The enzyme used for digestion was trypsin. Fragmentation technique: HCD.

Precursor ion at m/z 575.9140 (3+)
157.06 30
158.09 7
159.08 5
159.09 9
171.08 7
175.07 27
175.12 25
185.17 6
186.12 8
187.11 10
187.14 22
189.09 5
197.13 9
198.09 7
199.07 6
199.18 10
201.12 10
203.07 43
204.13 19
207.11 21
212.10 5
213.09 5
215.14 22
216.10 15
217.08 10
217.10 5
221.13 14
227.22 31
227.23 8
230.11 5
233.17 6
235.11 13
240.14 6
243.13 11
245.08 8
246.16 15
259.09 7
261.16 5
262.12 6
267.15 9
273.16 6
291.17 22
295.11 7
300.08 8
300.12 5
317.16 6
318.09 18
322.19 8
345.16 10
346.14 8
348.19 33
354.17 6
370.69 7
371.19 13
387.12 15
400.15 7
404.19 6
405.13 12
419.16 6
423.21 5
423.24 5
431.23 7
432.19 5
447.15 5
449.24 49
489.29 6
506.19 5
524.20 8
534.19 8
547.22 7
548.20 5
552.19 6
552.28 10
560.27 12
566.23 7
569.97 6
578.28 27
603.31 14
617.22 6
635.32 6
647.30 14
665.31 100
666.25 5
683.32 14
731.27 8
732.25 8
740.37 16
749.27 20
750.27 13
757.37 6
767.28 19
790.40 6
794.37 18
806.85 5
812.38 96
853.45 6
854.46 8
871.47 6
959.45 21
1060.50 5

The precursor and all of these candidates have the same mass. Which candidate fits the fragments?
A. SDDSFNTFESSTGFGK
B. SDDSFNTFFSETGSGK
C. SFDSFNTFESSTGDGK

Answer: B
Series b and y, matched ions: 11 for A, 14 for B and 2 for C.

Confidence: 99%
Interpreted peaks: int(TG) = 159.08, a2+ = 175.07, y2-H2O+ = 186.12, y2-NH3+ = 187.11, int(SE-CO) = 189.09, int(NT-H2O) = 198.09, int(SE-H2O) = 199.07, b2+ = 203.07, y2+ = 204.13, int(SF-CO) = 207.11, int(NT) = 216.10, int(SE) = 217.08, int(SF-H2O) = 217.10, int(SF) = 235.11, int(FN) = 262.12, y3-H2O+ = 273.16, y3+ = 291.17, b3-H2O+ = 300.08, b3+ = 318.09, y4+ = 348.19, b4-H2O+ = 387.12, b4+ = 405.13, y5-H2O+ = 431.23, y5+ = 449.24, a5+ = 524.20, b5-H2O+ = 534.19, b5+ = 552.19, y6-H2O+ = 560.27, y6+ = 578.28, y7-H2O+ = 647.30, y7+ = 665.31, b7-H2O+ = 749.27, b7-NH3+ = 750.27, b7+ = 767.28, y8-H2O+ = 794.37, y8+ = 812.38, y9+ = 959.45, y10+ = 1060.50
Likely co-fragmented peptide: KQELEEILHDLEAR/3 at m/z 574.97, with y1+ = 175.12, y2+ = 246.16, y5+ = 603.31, y6+ = 740.37, b6+ = 757.37, y7+ = 853.45